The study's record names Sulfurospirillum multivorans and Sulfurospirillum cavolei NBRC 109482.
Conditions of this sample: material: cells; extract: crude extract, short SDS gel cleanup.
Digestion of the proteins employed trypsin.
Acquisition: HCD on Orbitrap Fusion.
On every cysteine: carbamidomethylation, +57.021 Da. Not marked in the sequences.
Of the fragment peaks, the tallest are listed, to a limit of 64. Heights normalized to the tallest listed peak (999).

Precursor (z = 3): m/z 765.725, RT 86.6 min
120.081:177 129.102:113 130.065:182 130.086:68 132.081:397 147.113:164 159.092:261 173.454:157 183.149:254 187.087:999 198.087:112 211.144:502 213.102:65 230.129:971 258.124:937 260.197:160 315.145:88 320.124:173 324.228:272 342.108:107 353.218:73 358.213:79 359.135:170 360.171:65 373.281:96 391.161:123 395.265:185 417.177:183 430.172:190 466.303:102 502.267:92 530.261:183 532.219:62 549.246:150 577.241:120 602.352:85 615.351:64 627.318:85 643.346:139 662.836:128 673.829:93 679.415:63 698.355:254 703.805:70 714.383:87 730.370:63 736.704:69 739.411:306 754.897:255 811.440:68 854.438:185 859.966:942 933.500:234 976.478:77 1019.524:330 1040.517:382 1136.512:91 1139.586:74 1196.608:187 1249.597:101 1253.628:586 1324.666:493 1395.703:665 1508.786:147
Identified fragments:
ion	m/z
y1 +K	147.113
y2 +L	260.197
y3 +I	373.281
y5 +ND	602.352
y6 +H	739.411
y7 +D	854.438
y8 +W	1040.517
y9 +V	1139.586
y10 +G	1196.608
y11 +G	1253.628
y11²⁺	627.318
y12 +A	1324.666
y12²⁺	662.836
y13 +A	1395.703
y13²⁺	698.355
y14 +I	1508.786
y14²⁺	754.897
y15²⁺ +L	811.440
y16²⁺ +P	859.966
y17²⁺ +F	933.500
y19²⁺ +GD	1019.524
b2 +AW	258.124
b3 +G	315.145
b4 +D	430.172
b5 +F	577.241
y1-H2O	129.102
y1-NH3	130.086
a2	230.129
a5	549.246
internal-PL-CO	183.149
internal-PL	211.144
internal-GDF	320.124
internal-PLI	324.228
internal-FPL	358.213
internal-WGD	359.135
internal-PLIA	395.265
internal-GDFP	417.177
internal-PLIAA	466.303
F immonium	120.081
W immonium	159.092
Peptide: AWGDFPLIAAGGVWDHNDILK, near certain, 99%
Modified residues: none | Calculated monoisotopic mass: 2294.1484 Da | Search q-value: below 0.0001 | Protein match: Dioxygenase (SMUL_0854, A0AA86AKA9) | Residues: 208-228 | Residues whose order the peaks leave open: A1-W2, N17-D18